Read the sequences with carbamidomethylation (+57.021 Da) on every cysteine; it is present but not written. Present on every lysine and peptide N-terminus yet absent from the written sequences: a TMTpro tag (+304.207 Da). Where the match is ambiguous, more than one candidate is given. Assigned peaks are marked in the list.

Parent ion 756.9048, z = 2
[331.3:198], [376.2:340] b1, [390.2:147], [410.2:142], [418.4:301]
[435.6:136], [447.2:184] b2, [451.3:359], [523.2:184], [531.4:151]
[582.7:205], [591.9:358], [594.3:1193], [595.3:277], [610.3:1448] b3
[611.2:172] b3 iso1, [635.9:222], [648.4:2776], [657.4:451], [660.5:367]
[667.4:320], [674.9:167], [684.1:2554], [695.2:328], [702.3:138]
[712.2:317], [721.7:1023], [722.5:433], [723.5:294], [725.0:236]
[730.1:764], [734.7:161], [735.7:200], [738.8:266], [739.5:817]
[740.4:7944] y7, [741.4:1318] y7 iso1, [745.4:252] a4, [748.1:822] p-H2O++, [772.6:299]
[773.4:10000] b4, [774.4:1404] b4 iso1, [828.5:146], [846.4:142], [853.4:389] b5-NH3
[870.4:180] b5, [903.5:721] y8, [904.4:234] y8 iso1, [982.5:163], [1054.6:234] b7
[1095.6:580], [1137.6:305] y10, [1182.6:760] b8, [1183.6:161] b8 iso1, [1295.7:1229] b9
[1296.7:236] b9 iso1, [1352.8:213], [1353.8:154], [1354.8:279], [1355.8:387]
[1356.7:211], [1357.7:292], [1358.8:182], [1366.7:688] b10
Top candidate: AAYYPPSQIAQ (99%)
Theoretical neutral mass: 1511.7945 Da; Explained intensity: 61%; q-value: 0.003; Protein: Polyadenylate-binding protein 1 (PABPC1, P11940); Species: Homo sapiens; Order not fixed by the main ion series: P6-S7

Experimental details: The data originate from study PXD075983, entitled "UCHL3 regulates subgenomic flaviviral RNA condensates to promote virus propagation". The biological material was derived from Homo sapiens. The study asks which host proteins associate with Zika virus subgenomic flaviviral RNA (sfRNA) during infection. HEK293 cells expressing a BoxB-tagged sfRNA or a control RNA motif together with the BASU biotin ligase were infected with Zika virus or mock-infected, and biotinylated proteins were captured on streptavidin and quantified by isobaric-labelled LC-MS/MS. Sample conditions: strain: HEK293; material: streptavidin pulldown of cell lysate; extract: biotinylated proteins (BASU proximity labelling, streptavidin enrichment); mixed conditions: ZIKV sfRNA-BoxB or control RNA motif, Zika virus or mock infection. The sample was digested using trypsin. Spectra were recorded on Q Exactive HF using CID fragmentation. MS2 resolution: low (0.5 m/z tolerance).